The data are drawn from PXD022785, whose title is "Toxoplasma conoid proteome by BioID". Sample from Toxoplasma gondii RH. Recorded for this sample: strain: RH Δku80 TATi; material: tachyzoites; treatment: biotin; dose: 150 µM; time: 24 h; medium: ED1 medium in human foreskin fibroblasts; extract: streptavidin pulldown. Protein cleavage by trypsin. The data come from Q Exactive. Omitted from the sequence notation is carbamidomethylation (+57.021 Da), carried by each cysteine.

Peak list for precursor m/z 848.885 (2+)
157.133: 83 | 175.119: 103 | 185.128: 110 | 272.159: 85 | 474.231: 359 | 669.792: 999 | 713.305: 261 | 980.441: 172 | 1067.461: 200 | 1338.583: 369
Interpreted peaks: 175.119 (y1); 474.231 (y4); 1067.461 (y11); 1338.583 (y14); 669.792 (y14^2+); 713.305 (y15^2+); 185.128 (b2); 272.159 (b3); 157.133 (a2)
Top candidate: IASSPSSSSSSSSAPSDR - fairly high
PTMs: none
Formula: C65H109N21O32
Calculated monoisotopic mass: 1695.7548 Da
Intensity explained: 94%
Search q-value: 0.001
Protein match: RNA pseudouridine synthase domain containing protein (BN1205_108140, B9QMH6)
Protein positions: 4874-4891
Protein's organism: Toxoplasma gondii
Observed mass: 1695.755 Da